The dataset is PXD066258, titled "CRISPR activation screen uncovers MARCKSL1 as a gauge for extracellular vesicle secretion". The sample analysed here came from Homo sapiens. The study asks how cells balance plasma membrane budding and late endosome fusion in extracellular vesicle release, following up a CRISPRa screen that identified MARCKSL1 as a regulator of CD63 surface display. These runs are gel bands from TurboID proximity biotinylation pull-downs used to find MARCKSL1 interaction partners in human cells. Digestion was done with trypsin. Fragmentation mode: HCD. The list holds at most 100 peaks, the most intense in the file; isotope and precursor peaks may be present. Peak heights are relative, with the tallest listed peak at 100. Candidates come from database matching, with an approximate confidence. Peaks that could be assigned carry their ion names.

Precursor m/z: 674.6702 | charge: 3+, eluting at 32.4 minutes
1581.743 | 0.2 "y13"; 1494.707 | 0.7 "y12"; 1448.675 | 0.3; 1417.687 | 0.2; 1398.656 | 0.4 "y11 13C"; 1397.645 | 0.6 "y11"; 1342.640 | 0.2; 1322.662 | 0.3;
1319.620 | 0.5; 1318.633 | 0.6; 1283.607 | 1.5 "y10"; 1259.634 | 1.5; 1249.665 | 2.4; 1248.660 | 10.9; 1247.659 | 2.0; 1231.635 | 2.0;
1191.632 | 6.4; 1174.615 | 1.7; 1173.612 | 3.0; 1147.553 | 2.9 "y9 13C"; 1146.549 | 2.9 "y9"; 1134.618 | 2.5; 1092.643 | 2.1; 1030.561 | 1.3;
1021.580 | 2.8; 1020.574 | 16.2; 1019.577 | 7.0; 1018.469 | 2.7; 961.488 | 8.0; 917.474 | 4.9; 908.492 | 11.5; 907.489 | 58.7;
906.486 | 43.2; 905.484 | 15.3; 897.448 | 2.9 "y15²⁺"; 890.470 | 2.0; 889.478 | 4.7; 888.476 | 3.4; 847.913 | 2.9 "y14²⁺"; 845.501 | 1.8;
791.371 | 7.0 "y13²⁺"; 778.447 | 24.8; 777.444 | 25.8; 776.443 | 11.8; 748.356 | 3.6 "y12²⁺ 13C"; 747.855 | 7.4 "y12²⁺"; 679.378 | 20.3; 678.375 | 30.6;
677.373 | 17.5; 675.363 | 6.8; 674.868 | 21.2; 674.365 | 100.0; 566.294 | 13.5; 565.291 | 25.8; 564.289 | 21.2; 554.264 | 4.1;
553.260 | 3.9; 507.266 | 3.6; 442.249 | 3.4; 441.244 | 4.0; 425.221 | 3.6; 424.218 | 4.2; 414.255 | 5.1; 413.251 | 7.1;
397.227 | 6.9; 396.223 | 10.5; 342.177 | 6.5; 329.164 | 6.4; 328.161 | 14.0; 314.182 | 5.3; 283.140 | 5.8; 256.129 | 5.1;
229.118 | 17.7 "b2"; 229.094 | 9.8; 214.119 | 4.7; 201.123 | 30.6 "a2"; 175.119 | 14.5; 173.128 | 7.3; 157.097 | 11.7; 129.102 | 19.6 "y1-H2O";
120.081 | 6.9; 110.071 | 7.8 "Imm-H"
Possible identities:
1. DLVLSPNHQYLYAMTEK (prob. 0.90)
Modifications: none
Calculated monoisotopic mass: 2020.9928 Da
Mass error: -2.0 ppm
Residues the ladder does not order: D1-L2, Q9-K17